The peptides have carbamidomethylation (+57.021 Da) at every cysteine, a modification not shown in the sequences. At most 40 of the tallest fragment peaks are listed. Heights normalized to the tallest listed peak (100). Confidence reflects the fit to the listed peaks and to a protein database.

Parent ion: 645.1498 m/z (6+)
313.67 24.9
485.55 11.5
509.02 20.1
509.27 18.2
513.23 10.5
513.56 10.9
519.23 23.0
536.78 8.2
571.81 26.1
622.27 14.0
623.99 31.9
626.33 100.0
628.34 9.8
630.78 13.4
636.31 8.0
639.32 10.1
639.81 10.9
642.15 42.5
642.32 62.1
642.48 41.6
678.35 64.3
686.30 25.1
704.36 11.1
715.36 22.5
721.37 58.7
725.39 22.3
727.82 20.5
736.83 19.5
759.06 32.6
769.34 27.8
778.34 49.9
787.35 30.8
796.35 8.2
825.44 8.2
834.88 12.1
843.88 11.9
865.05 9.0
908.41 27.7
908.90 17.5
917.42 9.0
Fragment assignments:
626.33: y5
313.67: y5²⁺
725.39: y6
571.81: y10²⁺
825.44: y14²⁺
623.99: y16³⁺
678.35: y17³⁺
721.37: y18³⁺
759.06: y19³⁺
796.35: b14²⁺
917.42: b16²⁺
622.27: b11-H2O²⁺
686.30: b12-H2O²⁺
736.83: b13-H2O²⁺
787.35: b14-H2O²⁺
843.88: b15-H2O²⁺
908.41: b16-H2O²⁺
908.90: b16-NH3²⁺
642.15: precursor-H2O⁶⁺
642.32: precursor-NH3⁶⁺
Top candidate: EPTHVEESHSQQTTLEYGYKEHISTTKVPEQPR
P(correct): 0.90
Mods: none
Formula: C167H257N47O59
Calculated monoisotopic mass: 3864.8555 Da
Explained intensity: 65%
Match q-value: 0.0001
Species: Mus musculus
Residues whose order the peaks leave open: E1-T14, G18-Y19, K20-I23, S24-K27, P29-R33

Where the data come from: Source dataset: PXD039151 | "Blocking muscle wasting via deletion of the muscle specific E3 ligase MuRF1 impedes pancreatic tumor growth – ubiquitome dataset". The sample was taken from Mus musculus. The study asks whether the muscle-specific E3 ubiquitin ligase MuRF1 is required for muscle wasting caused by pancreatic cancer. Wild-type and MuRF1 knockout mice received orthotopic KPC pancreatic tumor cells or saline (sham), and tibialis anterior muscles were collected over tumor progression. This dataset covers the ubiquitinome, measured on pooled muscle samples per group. Sample conditions: material: tibialis anterior muscle (pooled); extract: diGly (K-ε-GG) ubiquitin remnant peptide enrichment. Digest: trypsin. MS/MS on Orbitrap Fusion Lumos, fragmentation by HCD.